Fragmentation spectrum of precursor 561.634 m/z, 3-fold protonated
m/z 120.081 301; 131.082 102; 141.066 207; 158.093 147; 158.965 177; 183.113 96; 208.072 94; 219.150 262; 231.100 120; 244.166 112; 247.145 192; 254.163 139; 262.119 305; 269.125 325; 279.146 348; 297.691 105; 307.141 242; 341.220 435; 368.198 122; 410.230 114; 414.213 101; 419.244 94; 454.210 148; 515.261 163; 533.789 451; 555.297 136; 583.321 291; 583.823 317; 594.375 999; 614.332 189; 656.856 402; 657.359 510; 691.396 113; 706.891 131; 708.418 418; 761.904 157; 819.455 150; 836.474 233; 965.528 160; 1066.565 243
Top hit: (ac)-TQVFVTEQNPRPPK
How sure: confident
Elemental formula: C75H119N21O23
Monoisotopic mass: 1681.8788 Da
Cleavages seen: 9 of 13
Protein's organism: Homo sapiens
Observed mass: 1681.880 Da
Labelled peaks: y5 594.38, y11^2+ iso1 657.36, y9^2+ 533.79, y3 341.22, y6 708.42, y11^2+ 656.86, y10^2+ iso1 583.82, immonium F 120.08, y10^2+ 583.32, VF-CO internal 219.15, y9 1066.57, y7 836.47, VF internal 247.15, y8 965.53, y13-NH3^2+ 761.90, y7-NH3 819.46, PR internal 254.16, TE internal 231.10, y7-NH3^2+ 410.23, y6-NH3 691.40, y2 244.17, y5^2+ 297.69

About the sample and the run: Organism: Homo sapiens. MS/MS fragmentation: HCD.